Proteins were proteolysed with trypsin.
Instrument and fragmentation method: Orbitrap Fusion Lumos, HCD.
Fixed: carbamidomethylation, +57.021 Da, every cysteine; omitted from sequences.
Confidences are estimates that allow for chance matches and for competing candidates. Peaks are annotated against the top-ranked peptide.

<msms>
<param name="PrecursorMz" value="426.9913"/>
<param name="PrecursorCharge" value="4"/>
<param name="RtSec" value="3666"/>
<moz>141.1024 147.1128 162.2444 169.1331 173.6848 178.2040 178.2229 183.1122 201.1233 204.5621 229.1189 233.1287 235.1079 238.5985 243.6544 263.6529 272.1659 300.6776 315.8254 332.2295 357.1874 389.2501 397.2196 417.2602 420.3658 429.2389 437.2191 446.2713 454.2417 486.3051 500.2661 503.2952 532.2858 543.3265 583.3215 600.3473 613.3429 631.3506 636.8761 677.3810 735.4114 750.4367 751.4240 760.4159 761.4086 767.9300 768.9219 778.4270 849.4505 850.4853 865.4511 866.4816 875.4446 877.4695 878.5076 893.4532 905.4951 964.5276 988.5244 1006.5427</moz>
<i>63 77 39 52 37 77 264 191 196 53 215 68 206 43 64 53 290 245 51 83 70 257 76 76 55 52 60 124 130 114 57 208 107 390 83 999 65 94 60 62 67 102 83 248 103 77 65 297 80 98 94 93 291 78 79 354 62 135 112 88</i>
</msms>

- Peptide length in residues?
  Residue count: 13.

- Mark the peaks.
  y1 at 147.1128 | y2 at 389.2501 | y3 at 503.2952 | y4 at 600.3473 | y4 2+ at 300.6776 | b2 at 229.1189 | b7 at 905.4951 | b8 at 1006.5427 | y4-NH3 at 583.3215 | b8-H2O at 988.5244 | a2 at 201.1233 | int. FLR at 417.2602 | int. PNK(+114.04) at 454.2417 | int. DFLR at 532.2858

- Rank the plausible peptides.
  LDFLRPYTVPNK(+114.04)K
ID confidence: high
Competing matches: none in contention

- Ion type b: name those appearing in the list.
  b2, b7 and b8.

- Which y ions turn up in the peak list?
  y1, y2, y3 and y4.